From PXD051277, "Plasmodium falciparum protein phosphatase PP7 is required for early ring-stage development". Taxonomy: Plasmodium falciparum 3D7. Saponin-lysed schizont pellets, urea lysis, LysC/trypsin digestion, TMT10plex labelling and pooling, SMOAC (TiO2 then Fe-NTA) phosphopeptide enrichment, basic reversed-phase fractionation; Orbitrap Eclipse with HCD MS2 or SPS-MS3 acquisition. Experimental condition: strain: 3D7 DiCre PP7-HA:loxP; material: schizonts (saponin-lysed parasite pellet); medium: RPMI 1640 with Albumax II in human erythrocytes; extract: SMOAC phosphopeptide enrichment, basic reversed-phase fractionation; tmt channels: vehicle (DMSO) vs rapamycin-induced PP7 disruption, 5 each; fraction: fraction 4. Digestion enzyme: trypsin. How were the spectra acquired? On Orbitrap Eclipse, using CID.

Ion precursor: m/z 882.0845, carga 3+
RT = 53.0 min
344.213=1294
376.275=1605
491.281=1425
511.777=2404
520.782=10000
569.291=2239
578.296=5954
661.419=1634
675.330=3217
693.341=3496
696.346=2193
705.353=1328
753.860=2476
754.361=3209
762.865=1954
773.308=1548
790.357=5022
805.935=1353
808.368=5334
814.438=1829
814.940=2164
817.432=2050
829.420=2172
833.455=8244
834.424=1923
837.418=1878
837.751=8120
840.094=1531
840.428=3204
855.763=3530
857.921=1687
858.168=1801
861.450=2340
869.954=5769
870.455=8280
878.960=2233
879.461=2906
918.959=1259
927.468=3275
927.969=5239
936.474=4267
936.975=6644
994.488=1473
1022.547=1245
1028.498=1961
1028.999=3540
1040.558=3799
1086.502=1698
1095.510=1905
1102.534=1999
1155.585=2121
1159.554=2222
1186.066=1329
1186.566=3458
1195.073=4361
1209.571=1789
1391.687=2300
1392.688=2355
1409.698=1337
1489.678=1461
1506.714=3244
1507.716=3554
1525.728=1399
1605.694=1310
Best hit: (tmt)-NFS(ph)DDEK(tmt)DDSYEREK(tmt) [confident, 99%]
Error: +0.3 ppm
Matched intensity: 58%
Cleavages seen: 9 of 14
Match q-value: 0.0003
Protein: Patatin-like phospholipase, putative (PF3D7_0209100, O96176)
Location: 18-32
Taxon: Plasmodium falciparum
Neutral mass: 2643.232 Da
Order not shown by the fragments: S3-D4, K7-D8, S10-E12, R13-E14
Assignments: 376.275 is y1 | 661.419 is y3 | 1040.558 is y6 | 520.782 is y6(2+) | 1155.585 is y7 | 578.296 is y7(2+) | 814.438 is y9(2+) | 878.960 is y10(2+) | 936.474 is y11(2+) | 344.213 is b1 | 491.281 is b2 | 773.308 is b4 | 1022.547 is y6-H2O | 511.777 is y6-H2O(2+) | 569.291 is y7-H2O(2+) | 869.954 is y10-H2O(2+) | 927.468 is y11-H2O(2+) | 1028.498 is y13-H3PO4(2+) | 675.330 is b4-H3PO4 | 790.357 is b5-H3PO4 | 1391.687 is b8-H3PO4 | 696.346 is b8-H3PO4(2+) | 1506.714 is b9-H3PO4 | 753.860 is b9-H3PO4(2+) | 754.361 is b9-H3PO4(2+) iso1 | 814.940 is y9(2+) iso1 | 870.455 is y10-H2O(2+) iso1 | 879.461 is y10(2+) iso1 | 927.969 is y11-H2O(2+) iso1 | 936.975 is y11(2+) iso1 | 1028.999 is y13-H3PO4(2+) iso1 | 1392.688 is b8-H3PO4 iso1 | 1507.716 is b9-H3PO4 iso1